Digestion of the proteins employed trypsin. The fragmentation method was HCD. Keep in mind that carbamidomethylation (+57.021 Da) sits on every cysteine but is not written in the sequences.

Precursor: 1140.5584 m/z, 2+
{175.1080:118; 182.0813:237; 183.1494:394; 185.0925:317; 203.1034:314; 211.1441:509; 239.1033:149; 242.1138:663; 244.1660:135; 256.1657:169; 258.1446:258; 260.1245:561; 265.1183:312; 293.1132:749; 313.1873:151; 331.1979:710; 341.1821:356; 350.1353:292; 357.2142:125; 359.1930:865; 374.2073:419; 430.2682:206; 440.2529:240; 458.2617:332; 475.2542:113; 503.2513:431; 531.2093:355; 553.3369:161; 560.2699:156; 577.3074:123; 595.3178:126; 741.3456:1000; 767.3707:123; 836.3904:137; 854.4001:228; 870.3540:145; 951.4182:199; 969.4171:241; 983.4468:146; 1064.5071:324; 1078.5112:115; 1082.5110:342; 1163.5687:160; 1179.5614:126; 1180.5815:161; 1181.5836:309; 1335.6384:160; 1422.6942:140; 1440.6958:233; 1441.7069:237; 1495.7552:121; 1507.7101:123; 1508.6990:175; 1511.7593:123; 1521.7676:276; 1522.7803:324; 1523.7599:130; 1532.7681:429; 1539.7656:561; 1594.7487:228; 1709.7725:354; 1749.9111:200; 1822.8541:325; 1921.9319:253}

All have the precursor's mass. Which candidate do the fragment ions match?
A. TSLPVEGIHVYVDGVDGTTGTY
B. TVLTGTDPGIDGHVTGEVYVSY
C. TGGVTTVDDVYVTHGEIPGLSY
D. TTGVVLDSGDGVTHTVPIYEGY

Answer: D

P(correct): 99%
Fragment ions: 182.08 [y(1)], 239.10 [y(2)], 531.21 [y(4)], 741.35 [y(6)], 1078.51 [y(9)], 1179.56 [y(10)], 1507.71 [y(14)], 1594.75 [y(15)], 1709.77 [y(16)], 1822.85 [y(17)], 1921.93 [y(18)], 203.10 [b(2)], 260.12 [b(3)], 359.19 [b(4)], 458.26 [b(5)], 1440.70 [b(15)], 1539.77 [b(16)], 1749.91 [b(18)], 350.14 [y(3)-H2O], 185.09 [b(2)-H2O], 242.11 [b(3)-H2O], 341.18 [b(4)-H2O], 440.25 [b(5)-H2O], 553.34 [b(6)-H2O], 1422.69 [b(15)-H2O], 1521.77 [b(16)-H2O], 175.11 [a(2)], 331.20 [a(4)], 430.27 [a(5)], 183.15 [internal PI-CO], 211.14 [internal PI], 256.17 [internal GVV], 258.14 [internal TGV], 265.12 [internal YE-CO], 293.11 [internal YE], 357.21 [internal TGVV], 374.21 [internal PIY], 503.25 [internal PIYE], 560.27 [internal PIYEG], 1441.71 [b(15) 13C], 1522.78 [b(16)-H2O 13C]